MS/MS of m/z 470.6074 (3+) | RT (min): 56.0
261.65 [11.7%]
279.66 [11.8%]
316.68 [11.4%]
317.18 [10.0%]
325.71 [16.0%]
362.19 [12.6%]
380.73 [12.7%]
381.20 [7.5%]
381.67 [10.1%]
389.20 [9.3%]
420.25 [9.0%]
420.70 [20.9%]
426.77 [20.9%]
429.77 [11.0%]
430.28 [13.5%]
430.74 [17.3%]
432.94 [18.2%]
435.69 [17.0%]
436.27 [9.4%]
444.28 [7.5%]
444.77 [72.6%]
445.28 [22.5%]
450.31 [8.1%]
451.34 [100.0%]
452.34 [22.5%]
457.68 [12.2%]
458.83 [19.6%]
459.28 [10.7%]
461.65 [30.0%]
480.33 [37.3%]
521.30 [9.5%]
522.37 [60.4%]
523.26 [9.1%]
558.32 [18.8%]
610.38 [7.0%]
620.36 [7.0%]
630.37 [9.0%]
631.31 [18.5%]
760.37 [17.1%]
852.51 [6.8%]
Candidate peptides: {"[TMTpro]-M[Oxidation]AHDLAK[TMTpro]": "95%"}
Monoisotopic mass: 1408.7994 Da
Mass error: +0.7 ppm
Intensity explained: 22%
Bonds covered: 3 of 6
Observed mass: 1408.800 Da
Stretches of unproven order: M1-A2, H3-L5
Peaks accounted for: {"y1 +K[TMTpro]": 451.34, "y2 +A": 522.37, "y5^2 +HDL": 444.28}

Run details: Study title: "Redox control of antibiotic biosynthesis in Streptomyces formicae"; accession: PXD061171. The material is from Streptomyces formicae. Sample conditions: material: whole-cell biomass; medium: SFM agar; time: 5 days growth. The protease used was trypsin. Instrument: Orbitrap Eclipse (fragmentation by CID). Fragment tolerance: 0.5 m/z.